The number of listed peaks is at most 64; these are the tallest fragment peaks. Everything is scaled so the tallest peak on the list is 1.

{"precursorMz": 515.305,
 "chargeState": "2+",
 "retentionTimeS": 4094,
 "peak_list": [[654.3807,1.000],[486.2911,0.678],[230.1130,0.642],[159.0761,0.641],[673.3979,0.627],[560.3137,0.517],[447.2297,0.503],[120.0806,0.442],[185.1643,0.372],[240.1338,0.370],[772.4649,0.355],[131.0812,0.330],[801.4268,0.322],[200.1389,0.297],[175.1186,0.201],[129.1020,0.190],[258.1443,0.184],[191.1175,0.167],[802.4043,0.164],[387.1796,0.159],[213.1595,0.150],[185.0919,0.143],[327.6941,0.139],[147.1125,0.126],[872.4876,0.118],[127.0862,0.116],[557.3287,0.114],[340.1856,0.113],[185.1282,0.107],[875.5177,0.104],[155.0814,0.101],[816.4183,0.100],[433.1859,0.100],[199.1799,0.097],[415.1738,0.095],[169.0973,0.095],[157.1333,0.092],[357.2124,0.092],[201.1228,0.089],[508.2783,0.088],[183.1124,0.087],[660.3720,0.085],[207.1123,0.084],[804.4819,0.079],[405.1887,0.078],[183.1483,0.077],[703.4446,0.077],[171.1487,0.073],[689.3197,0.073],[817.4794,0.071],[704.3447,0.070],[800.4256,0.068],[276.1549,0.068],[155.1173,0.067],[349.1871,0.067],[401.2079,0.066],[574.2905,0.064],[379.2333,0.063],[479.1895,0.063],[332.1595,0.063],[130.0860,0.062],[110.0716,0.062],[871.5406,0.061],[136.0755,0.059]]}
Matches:
  GTVVLLGQSR (confidence 0.99)
Chemical formula: C44H80N14O14 | Calculated mass: 1028.5978 Da | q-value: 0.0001 | Protein's organism: Vibrio cholerae | Residues whose order the peaks leave open: G1-T2, G7-S9
Fragment ions: 175.1186 y1, 447.2297 y4, 560.3137 y5, 673.3979 y6, 772.4649 y7, 871.5406 y8, 159.0761 b2, 258.1443 b3, 357.2124 b4, 240.1338 b3-H2O, 131.0812 a2

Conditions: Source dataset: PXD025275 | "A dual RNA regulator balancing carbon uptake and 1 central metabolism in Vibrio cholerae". The sample material stems from Vibrio cholerae O1 biovar El Tor str. N16961. The sample: material: cell lysate immunoprecipitate; genotype: wild type with empty vector control; treatment: anti-FLAG pull-down; medium: LB; time: mid-log phase. Proteins were proteolysed with trypsin. Run on Q Exactive Plus, fragmented with HCD.